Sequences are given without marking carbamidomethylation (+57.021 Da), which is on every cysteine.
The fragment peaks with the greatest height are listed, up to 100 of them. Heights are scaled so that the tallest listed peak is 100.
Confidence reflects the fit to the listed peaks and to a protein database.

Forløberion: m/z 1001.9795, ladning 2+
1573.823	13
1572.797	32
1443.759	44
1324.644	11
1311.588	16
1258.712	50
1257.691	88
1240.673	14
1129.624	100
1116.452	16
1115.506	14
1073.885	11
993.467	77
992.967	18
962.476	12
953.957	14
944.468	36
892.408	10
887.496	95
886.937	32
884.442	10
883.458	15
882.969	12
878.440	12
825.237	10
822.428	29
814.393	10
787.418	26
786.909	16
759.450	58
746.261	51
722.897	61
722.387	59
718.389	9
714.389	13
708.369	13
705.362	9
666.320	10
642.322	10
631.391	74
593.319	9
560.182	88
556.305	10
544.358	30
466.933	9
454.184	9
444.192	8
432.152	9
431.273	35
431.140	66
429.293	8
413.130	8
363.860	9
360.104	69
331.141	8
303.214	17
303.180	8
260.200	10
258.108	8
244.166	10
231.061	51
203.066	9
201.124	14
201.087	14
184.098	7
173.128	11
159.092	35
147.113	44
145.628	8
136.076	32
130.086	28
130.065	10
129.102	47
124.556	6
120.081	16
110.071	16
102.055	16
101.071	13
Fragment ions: y9 1129.624, y7 887.496, y10 1257.691, b5 560.182, prec-NH3++ 993.467, y5 631.391, b3 360.104, b4 431.140, y11++ 722.387, y6 759.450, b6 746.261, b2 231.061, y1-H2O 129.102, y1 147.113, y11 1443.759, y15++ 944.468, Imm-W 159.092, y3 431.273, y12 1572.797, y14++ 886.937, y4 544.358, y13++ 822.428, y1-NH3 130.086, y12++ M+1 787.418, prec-H2O++ 992.967, y2 303.214, Imm-E 102.055, b9 1116.452, y12++ 786.909, y10-NH3 1240.673, internal SI 201.124, internal EA 201.087, Imm-Q 101.071, y14-NH3++ 878.440, internal SI-CO 173.128, y9-H2O++ 556.305, a2 203.066, b4-H2O 413.130, internal QE 258.108
Proposed peptides: {"DDEAEWQELQQSIQRK": "99%"}
Modified residues: none; Elemental formula: C84H131N25O32; Monoisotopic mass: 2001.9392 Da; Intensity explained: 74%; Cleavages seen: 14 of 15; Protein match: Translocation protein SEC63 homolog (SEC63, Q9UGP8); Residues: 608-623; Organism: Homo sapiens

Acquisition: The origin of the sample is Homo sapiens. Sample details: method: Q Exactive, LC-MS/MS. Enzyme used for proteolysis: trypsin. Fragmentation technique: HCD.